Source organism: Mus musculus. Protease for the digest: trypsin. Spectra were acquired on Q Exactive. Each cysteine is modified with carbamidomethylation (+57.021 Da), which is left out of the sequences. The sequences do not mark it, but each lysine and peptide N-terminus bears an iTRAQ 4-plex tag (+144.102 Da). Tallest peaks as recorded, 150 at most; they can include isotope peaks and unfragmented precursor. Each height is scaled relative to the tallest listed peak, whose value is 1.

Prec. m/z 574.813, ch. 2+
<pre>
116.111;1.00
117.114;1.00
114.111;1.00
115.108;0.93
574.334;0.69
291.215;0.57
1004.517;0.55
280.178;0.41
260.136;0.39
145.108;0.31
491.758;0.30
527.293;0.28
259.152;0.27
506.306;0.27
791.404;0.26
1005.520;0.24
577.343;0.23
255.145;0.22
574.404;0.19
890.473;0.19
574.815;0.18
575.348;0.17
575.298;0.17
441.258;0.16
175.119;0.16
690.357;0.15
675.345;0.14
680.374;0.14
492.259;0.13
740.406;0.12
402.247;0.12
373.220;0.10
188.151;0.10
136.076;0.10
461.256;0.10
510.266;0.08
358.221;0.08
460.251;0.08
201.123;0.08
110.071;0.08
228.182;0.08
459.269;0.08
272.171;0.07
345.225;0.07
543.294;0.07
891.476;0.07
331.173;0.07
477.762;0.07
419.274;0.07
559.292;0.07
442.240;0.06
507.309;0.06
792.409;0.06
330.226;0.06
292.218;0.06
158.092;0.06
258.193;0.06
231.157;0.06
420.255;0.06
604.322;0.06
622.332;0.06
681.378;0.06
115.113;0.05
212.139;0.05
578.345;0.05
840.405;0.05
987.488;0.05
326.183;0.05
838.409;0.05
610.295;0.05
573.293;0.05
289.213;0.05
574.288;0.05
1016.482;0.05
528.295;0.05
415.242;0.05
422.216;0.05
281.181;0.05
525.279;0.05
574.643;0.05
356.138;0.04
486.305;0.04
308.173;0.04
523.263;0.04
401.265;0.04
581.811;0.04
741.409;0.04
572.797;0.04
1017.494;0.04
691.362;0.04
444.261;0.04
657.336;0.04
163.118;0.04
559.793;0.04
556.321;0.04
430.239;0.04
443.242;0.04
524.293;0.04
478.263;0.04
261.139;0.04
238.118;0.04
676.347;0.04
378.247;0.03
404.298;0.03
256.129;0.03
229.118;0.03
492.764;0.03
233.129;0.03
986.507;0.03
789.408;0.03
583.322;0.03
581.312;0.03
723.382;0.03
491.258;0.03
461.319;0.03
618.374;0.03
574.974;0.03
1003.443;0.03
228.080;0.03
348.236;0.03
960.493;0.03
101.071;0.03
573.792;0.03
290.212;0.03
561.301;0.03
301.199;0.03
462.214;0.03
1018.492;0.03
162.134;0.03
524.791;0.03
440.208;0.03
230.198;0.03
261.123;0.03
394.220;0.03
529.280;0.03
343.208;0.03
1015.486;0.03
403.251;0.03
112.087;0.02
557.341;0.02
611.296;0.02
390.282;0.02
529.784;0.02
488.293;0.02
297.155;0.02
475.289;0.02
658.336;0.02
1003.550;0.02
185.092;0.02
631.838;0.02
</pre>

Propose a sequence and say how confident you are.
NVTYPSAPR (0.99)

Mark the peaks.
Imm-R-NH3 = 112.087, tag reporter = 114.111, tag reporter = 115.108, tag reporter = 115.113, tag reporter = 116.111, tag reporter = 117.114, Imm-Y = 136.076, whole tag = 145.108, y1-NH3 = 158.092, y1 = 175.119, a1 = 231.157, int(PSA-H2O) = 238.118, y2-NH3 = 255.145, int(PSA) = 256.129, b1 = 259.152, y2 = 272.171, y3-NH3 = 326.183, a2 = 330.226, y3 = 343.208, b2 = 358.221, y4 = 430.239, b3-H2O = 441.258, b3-NH3 = 442.240, b3-NH3 M+1 = 443.242, b3 = 459.269, y5-NH3 = 510.266, y5 = 527.293, y5 M+1 = 528.295, parent++ = 574.815, b4-H2O = 604.322, b4 = 622.332, y6 = 690.357, y6 M+1 = 691.362, y7 = 791.404, y7 M+1 = 792.409, y8 = 890.473, y8 M+1 = 891.476

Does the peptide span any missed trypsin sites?
Missed sites: 0.

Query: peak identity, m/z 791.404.
The peak at m/z 791.404 is y7: the last 7 residues (TYPSAPR), charge 1+.